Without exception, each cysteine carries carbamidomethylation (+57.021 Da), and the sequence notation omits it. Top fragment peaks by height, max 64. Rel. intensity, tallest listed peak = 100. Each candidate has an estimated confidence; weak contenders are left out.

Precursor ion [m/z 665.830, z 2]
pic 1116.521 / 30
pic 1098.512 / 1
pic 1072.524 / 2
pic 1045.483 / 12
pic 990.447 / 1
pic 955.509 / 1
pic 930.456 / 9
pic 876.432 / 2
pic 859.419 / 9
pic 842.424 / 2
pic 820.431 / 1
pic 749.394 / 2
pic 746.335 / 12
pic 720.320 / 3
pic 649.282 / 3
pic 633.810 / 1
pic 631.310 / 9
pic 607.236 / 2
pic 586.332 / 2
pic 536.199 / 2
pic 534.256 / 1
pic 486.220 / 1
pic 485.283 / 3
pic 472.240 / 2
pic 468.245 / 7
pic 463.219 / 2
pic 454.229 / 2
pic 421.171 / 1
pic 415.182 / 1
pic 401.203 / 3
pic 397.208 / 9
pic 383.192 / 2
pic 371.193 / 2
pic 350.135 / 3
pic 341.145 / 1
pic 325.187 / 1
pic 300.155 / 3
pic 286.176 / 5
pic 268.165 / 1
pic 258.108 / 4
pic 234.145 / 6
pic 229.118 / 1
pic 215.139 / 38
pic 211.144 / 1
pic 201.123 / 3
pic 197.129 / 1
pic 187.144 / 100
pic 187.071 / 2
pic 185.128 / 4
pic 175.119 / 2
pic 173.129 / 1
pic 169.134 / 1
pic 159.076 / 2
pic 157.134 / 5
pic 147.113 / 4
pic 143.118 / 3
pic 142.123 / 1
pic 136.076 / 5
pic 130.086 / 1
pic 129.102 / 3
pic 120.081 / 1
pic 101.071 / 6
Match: TLADAIDYAYSK
Confidence: 99%
Modifications: none | Elemental formula: C60H91N13O21 | Bond coverage: 10 of 11 | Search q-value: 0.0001 | Protein match: Serine proteinase (slr0535, Q55477) | Location: 252-263 | Species: Synechocystis sp. | Precursor neutral mass: 1329.645 Da | Order not shown by the fragments: T1-L2
Peak identities:
pic 1116.521 / 30 = y10
pic 1098.512 / 1 = y10-18
pic 1072.524 / 2 = ?
pic 1045.483 / 12 = y9
pic 990.447 / 1 = ?
pic 955.509 / 1 = ?
pic 930.456 / 9 = y8
pic 876.432 / 2 = ?
pic 859.419 / 9 = y7
pic 842.424 / 2 = ?
pic 820.431 / 1 = ?
pic 749.394 / 2 = ?
pic 746.335 / 12 = y6
pic 720.320 / 3 = ?
pic 649.282 / 3 = ?
pic 633.810 / 1 = ?
pic 631.310 / 9 = y5
pic 607.236 / 2 = ?
pic 586.332 / 2 = ?
pic 536.199 / 2 = ?
pic 534.256 / 1 = ?
pic 486.220 / 1 = ?
pic 485.283 / 3 = ?
pic 472.240 / 2 = b5
pic 468.245 / 7 = y4
pic 463.219 / 2 = int AIDY
pic 454.229 / 2 = b5-18
pic 421.171 / 1 = ?
pic 415.182 / 1 = int DAID
pic 401.203 / 3 = b4
pic 397.208 / 9 = y3
pic 383.192 / 2 = b4-18
pic 371.193 / 2 = int LADA
pic 350.135 / 3 = int DYA
pic 341.145 / 1 = ?
pic 325.187 / 1 = ?
pic 300.155 / 3 = int LAD
pic 286.176 / 5 = b3
pic 268.165 / 1 = b3-18
pic 258.108 / 4 = int ADA
pic 234.145 / 6 = y2
pic 229.118 / 1 = int ID
pic 215.139 / 38 = b2
pic 211.144 / 1 = ?
pic 201.123 / 3 = int ID-28
pic 197.129 / 1 = b2-18
pic 187.144 / 100 = a2
pic 187.071 / 2 = int AD
pic 185.128 / 4 = int LA
pic 175.119 / 2 = ?
pic 173.129 / 1 = ?
pic 169.134 / 1 = ?
pic 159.076 / 2 = int AD-28
pic 157.134 / 5 = int LA-28
pic 147.113 / 4 = y1
pic 143.118 / 3 = ?
pic 142.123 / 1 = ?
pic 136.076 / 5 = immonium Y
pic 130.086 / 1 = y1-17
pic 129.102 / 3 = y1-18
pic 120.081 / 1 = ?
pic 101.071 / 6 = ?

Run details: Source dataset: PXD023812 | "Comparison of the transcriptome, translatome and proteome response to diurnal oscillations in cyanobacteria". Source species: Synechocystis sp. PCC 6803 substr. GT-I. Experimental condition: strain: PCC 6803 substrain GT-I; material: cells; medium: BG-11; setting: turbidostat photobioreactor, artificial day-night light regime, 7% CO2. Peptides were generated by digestion with trypsin. Instrument: Q Exactive HF (fragmentation by HCD).